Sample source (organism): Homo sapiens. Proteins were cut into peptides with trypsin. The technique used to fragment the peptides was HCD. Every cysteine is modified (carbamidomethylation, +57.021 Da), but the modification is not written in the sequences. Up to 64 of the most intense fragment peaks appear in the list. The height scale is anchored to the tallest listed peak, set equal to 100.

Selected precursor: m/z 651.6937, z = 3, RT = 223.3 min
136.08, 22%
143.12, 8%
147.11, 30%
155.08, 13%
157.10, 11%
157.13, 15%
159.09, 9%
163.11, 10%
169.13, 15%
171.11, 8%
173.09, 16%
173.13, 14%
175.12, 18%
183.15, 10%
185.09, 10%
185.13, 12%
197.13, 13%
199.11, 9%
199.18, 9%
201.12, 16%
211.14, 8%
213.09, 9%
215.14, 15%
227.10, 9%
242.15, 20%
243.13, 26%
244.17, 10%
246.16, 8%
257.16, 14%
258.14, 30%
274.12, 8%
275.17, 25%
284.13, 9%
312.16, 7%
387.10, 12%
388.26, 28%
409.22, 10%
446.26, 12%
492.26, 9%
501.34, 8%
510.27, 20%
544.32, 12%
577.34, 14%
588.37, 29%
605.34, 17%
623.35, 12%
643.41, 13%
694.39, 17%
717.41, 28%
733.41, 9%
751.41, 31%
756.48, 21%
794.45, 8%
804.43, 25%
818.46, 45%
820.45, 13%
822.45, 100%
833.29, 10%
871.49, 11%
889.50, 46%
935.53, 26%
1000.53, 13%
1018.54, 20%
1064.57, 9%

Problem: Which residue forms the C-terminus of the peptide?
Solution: Residue: lysine (K).

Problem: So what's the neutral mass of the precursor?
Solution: In daltons, 1952.059, from (m/z − 1.00728) × 3.

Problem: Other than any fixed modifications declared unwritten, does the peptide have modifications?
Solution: No, none to report.

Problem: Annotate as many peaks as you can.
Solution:
* 147.11 = y1
* 275.17 = y2
* 388.26 = y3
* 501.34 = y4
* 588.37 = y5
* 717.41 = y6
* 818.46 = y7
* 889.50 = y8
* 1018.54 = y9
* 409.22 = b4
* 510.27 = b5
* 623.35 = b6
* 694.39 = b7
* 751.41 = b8
* 822.45 = b9
* 935.53 = b10
* 1064.57 = b11
* 257.16 = y2-H2O
* 258.14 = y2-NH3
* 871.49 = y8-H2O
* 1000.53 = y9-H2O
* 492.26 = b5-H2O
* 605.34 = b6-H2O
* 804.43 = b9-H2O
* 244.17 = a3
* 155.08 = int. AT-H2O
* 157.13 = int. AL-CO
* 173.09 = int. AT
* 173.13 = int. SL-CO
* 185.13 = int. AL
* 197.13 = int. TI-H2O
* 201.12 = int. SL
* 215.14 = int. TI
* 242.15 = int. LQ
* 243.13 = int. LE

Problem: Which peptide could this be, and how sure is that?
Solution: SALHTIAGALEATESLLQK
Assignment confidence: near certain